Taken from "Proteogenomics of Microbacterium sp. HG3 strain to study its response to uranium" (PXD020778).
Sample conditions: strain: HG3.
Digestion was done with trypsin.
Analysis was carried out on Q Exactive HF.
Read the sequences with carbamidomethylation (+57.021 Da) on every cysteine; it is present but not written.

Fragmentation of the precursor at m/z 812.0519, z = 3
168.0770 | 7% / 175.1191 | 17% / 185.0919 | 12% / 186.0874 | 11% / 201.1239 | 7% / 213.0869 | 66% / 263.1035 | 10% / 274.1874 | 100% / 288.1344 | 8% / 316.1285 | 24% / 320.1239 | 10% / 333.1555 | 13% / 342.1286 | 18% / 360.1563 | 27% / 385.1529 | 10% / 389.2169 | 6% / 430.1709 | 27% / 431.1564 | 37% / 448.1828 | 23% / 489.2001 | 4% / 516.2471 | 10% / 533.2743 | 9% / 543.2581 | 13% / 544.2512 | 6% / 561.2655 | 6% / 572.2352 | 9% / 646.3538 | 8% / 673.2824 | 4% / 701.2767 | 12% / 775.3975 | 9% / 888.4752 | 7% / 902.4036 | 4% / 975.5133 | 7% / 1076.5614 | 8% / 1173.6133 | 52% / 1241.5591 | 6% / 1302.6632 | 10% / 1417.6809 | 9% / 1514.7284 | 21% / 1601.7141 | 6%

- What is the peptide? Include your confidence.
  {"QGFDIPDFPDEPTSLEEKDVR": 0.99}

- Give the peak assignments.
  175.1191 y1
274.1874 y2
389.2169 y3
646.3538 y5
775.3975 y6
888.4752 y7
975.5133 y8
1076.5614 y9
1173.6133 y10
1302.6632 y11
1417.6809 y12
1514.7284 y13
186.0874 b2
333.1555 b3
448.1828 b4
561.2655 b5
168.0770 b2-H2O
316.1285 b3-NH3
430.1709 b4-H2O
431.1564 b4-NH3
543.2581 b5-H2O
902.4036 b8-H2O
533.2743 a5
185.0919 int PD-CO
201.1239 int SL
213.0869 int PD
263.1035 int FD
320.1239 int GFD
342.1286 int PDE
360.1563 int PDF
489.2001 int FPDE
572.2352 int PDFPD
701.2767 int PDFPDE

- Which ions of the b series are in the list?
  b2, b3, b4 and b5.